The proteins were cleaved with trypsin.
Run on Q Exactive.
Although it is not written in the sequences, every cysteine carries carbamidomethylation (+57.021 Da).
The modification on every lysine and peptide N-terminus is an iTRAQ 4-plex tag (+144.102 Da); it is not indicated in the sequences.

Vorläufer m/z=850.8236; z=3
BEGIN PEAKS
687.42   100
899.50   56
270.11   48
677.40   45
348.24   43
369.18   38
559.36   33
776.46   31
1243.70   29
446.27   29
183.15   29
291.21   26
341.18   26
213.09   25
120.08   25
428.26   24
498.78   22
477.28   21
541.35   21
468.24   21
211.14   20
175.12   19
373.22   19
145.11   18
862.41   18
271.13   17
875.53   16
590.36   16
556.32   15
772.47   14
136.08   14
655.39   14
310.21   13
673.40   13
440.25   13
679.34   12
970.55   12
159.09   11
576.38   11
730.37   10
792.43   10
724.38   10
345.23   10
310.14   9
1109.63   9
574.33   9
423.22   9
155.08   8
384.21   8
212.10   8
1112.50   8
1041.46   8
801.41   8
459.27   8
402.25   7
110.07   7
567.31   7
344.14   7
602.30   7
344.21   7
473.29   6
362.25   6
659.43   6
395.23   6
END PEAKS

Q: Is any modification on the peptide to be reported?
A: Nope.

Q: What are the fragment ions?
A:
291.21: y1+ +K
348.24: y2+ +G
477.28: y3+ +E
590.36: y4+ +L
677.40: y5+ +S
776.46: y6+ +V
875.53: y7+ +V
1243.70: y11+
345.23: b2+ +SL
446.27: b3+ +T
559.36: b4+ +I
687.42: b5+ +Q
899.50: b7+ +PD
1109.63: b9+ +PI
459.27: y3-H2O+
428.26: b3-H2O+
541.35: b4-H2O+
155.08: int PG
183.15: int PI-CO
211.14: int PI
213.09: int PD
270.11: int PGD
310.14: int PDP
310.21: int PIV
369.18: int VPGD
423.22: int PDPI
440.25: int TIQP
468.24: int PGDVV
567.31: int PGDVVV
145.11: cleaved tag

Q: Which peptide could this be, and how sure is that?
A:
- SLTIQPDPIVVPGDVVVSLEGK (0.99)

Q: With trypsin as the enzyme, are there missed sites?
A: None.

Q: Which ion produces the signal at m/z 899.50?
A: mz=899.50; ion=b7+; description=the first 7 residues (SLTIQPD), charge 1+

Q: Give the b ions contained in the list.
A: b2, b3, b4, b5, b7 and b9.

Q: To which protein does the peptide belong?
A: Ganglioside GM2 activator (Gm2a, Q60648), residues 50 to 71.